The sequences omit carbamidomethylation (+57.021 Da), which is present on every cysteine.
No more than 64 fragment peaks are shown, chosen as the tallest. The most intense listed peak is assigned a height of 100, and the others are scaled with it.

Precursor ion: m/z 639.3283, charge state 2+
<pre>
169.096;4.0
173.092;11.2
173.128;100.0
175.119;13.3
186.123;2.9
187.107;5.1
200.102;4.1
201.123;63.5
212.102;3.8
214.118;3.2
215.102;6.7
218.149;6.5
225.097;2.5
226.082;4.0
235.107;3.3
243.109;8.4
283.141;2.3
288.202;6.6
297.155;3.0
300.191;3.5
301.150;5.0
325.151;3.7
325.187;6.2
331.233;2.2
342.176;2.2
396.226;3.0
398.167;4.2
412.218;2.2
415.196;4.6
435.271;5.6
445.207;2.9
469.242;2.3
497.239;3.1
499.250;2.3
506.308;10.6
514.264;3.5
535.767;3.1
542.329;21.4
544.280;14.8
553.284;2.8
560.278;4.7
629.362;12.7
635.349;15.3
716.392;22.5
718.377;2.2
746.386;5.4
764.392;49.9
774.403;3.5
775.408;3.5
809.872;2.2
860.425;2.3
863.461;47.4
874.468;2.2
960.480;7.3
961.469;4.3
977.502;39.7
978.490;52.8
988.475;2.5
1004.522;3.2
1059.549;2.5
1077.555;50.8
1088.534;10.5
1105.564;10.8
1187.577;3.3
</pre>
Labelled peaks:
b2: 173.092
y1: 175.119
b3-H2O: 283.141
y2: 288.202
b3: 301.150
int QNV: 342.176
b4-NH3: 398.167
b4: 415.196
y3: 435.271
b5-NH3: 497.239
y4: 506.308
b5: 514.264
y9-H2O 2+: 544.280
y9 2+: 553.284
y5: 635.349
y6-H2O: 746.386
y6: 764.392
y7: 863.461
y8-NH3: 960.480
y8: 977.502
y9-NH3: 1088.534
y9: 1105.564
Sequence: TAQNVEEAFIR [99%]
Elemental formula: C55H88N16O19; Theoretical neutral mass: 1276.6412 Da; Precursor mass error: +0.7 ppm; Cleavages seen: 9 of 10

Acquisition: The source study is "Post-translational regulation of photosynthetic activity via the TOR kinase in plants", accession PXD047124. Species sampled: Nicotiana benthamiana. The sample: material: leaf; treatment: biotin labelling; time: 30 min; extract: streptavidin enrichment of biotinylated proteins. Digestion was done with trypsin. Measured on Q Exactive (HCD).